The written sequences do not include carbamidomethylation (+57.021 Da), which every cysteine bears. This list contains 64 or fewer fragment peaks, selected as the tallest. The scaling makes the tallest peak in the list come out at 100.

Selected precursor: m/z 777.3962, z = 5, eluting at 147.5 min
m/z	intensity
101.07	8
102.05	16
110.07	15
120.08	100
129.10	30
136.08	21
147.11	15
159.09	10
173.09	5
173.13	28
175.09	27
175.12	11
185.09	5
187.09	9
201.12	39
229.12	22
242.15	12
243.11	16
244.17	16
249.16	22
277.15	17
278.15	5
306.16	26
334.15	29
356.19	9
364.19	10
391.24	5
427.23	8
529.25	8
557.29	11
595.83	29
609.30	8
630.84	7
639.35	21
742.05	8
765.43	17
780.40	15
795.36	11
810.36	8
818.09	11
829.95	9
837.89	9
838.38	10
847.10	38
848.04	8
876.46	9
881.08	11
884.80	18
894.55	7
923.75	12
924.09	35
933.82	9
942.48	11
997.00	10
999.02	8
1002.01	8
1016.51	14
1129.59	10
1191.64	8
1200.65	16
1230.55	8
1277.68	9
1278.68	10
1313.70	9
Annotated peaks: 102.05 -> immonium E | 110.07 -> immonium H | 120.08 -> immonium F | 175.12 -> y1 | 201.12 -> a2 | 229.12 -> b2 | 242.15 -> internal GAL | 557.29 -> b6 | 742.05 -> y19^3 | 780.40 -> y20^3 | 818.09 -> y21^3 | 847.10 -> y22^3 | 876.46 -> y15^2 | 884.80 -> y23^3 | 933.82 -> y24^3 | 1230.55 -> b12
Call: VESGALGPEENFLSLDDILMSHEKLPVRTETAMPR at M+1 - 90%
Chemical formula: C168H273N45O56S2
Intensity explained: 35%
Bond coverage: 10 of 34
From protein: DNA replication complex GINS protein PSF3 (GINS3, Q9BRX5)
Protein's organism: Homo sapiens

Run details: Species: Homo sapiens. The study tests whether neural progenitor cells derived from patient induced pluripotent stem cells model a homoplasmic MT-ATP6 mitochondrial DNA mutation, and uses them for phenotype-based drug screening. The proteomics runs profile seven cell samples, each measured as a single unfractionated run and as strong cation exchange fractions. Cleavage enzyme: trypsin. Fragmentation = HCD.